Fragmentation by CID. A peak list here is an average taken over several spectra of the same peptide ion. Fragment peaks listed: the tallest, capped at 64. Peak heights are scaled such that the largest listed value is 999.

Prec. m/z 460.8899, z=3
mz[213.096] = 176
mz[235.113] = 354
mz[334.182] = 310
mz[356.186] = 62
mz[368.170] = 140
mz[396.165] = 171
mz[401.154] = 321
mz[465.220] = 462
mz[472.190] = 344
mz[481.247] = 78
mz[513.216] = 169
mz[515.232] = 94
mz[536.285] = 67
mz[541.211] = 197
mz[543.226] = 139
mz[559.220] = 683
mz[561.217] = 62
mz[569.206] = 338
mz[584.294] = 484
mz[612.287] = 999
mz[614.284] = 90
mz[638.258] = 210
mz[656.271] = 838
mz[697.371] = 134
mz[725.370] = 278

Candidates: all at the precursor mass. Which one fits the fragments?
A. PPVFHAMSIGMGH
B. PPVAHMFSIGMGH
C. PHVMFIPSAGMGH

Selected: C, PHVMFIPSAGMGH.

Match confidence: 0.99
Explained peaks: y2 213.096, b2 235.113, b3 334.182, internal-HVM 368.170, y4 401.154, b4 465.220, y5 472.190, y10-H2O^2 515.232, y6-H2O 541.211, y6 559.220, a5 584.294, b5 612.287, y7-H2O 638.258, y7 656.271, a6 697.371, b6 725.370